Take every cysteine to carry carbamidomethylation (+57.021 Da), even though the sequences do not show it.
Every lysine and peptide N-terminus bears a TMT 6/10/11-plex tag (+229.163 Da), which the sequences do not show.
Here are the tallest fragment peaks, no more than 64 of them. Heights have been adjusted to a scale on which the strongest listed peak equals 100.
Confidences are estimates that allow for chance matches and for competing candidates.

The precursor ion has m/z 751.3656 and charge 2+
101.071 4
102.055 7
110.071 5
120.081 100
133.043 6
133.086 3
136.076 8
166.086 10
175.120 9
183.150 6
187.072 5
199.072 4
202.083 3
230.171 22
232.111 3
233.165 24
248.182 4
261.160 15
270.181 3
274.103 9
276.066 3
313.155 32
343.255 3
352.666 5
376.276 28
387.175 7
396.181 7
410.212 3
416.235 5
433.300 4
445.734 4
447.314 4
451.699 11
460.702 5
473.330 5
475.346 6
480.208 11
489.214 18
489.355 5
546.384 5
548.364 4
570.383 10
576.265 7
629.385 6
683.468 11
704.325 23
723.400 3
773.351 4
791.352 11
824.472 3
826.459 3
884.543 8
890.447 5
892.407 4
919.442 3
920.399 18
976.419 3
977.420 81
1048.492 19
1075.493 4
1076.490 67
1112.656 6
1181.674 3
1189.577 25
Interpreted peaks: 101.07 is imm(Q), 102.06 is imm(E), 120.08 is imm(F), 133.04 is imm(C(cam)), 166.09 is y(1), 187.07 is int EG, 230.17 is cleaved tag, 233.17 is int LF-CO, 261.16 is int LF, 270.18 is int GVL, 274.10 is int SEG, 313.16 is y(2), 416.24 is b(2), 576.27 is b(3), 704.33 is b(4), 773.35 is b(5)-H2O, 791.35 is b(5), 892.41 is a(6), 920.40 is b(6), 977.42 is b(7), 1048.49 is a(8), 1076.49 is b(8), 1189.58 is b(9)
ID: GECQSEGVLFF
Reliability: confident, 99%
Could also be: none in contention
Modified residues: only the fixed ones | Formula: C64[13C]4H101N14[15N]O21S | Calculated mass: 1500.7122 Da | Precursor mass error: +3.0 ppm | Explained intensity: 67% | Bonds covered: 9 of 10 | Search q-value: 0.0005 | Taxon: Rattus norvegicus | Precursor neutral mass: 1500.717 Da

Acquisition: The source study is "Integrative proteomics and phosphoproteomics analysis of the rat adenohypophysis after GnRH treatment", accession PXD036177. Species of origin: Rattus norvegicus. Recorded for this sample: material: adenohypophysis; multiplexed conditions: negative control and GnRH (gonadorelin) treated. Cleaved with trypsin. How were the spectra acquired? On Q Exactive HF, using HCD.